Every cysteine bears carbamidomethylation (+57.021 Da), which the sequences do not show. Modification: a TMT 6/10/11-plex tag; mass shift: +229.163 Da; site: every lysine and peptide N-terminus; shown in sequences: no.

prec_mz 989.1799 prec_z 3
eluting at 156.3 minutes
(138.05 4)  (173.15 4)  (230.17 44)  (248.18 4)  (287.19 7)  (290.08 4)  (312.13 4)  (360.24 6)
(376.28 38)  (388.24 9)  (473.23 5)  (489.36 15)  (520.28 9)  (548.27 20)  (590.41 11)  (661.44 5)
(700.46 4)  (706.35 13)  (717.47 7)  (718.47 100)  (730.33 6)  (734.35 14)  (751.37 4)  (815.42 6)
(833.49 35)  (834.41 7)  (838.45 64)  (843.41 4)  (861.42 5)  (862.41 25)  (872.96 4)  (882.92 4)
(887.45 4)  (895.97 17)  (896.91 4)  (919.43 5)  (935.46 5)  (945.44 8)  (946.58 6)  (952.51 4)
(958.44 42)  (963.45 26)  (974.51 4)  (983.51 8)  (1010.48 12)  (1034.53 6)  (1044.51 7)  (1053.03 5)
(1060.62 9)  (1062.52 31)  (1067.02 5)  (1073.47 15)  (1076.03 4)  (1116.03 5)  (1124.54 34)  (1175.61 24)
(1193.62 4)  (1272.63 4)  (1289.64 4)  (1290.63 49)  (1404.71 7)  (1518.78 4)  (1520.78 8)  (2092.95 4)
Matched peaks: 376.28 = y1, 489.36 = y2, 590.41 = y3, 661.44 = y4, 718.47 = y5, 833.49 = y6, 946.58 = y7, 1060.62 = y8, 838.45 = y13^2+, 895.97 = y14^2+, 952.51 = y15^2+, 1289.64 = y20^2+, 287.19 = b1, 388.24 = b2, 548.27 = b3, 734.35 = b4, 862.41 = b5, 963.45 = b6, 1062.52 = b7, 1175.61 = b8, 1290.63 = b9, 1010.48 = b15^2+, 1067.02 = b16^2+, 1124.54 = b17^2+, 700.46 = y5-18, 887.45 = y14-17^2+, 945.44 = b6-18, 1044.51 = b7-18, 1272.63 = b9-18, 1116.03 = b17-17^2+, 360.24 = a2, 520.28 = a3, 706.35 = a4, 834.41 = a5, 935.46 = a6, 1034.53 = a7, 983.51 = parent-17^3+, 290.08 = int(CE), 230.17 = tag ion
Rank 1: GTCWQTVIDGRCEININ[Deamidated]GATLK
Assignment confidence: 0.99
Alternatives: none
Monoisotopic mass: 2964.5203 Da; Error: -0.8 ppm; Bond coverage: 17 of 21; Taxon: Homo sapiens; Residues the ladder does not order: G10-I14

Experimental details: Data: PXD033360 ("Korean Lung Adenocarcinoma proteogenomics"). The sample was sourced from Homo sapiens. Conditions of this sample: material: lung tissue; clinical group: never-smoker lung adenocarcinoma without EGFR or ALK alteration; extract: tryptic peptides, high-pH reversed-phase fraction, global proteome; fraction: 19. Proteolysis was carried out with trypsin. Instrument: Q Exactive; fragmentation: HCD.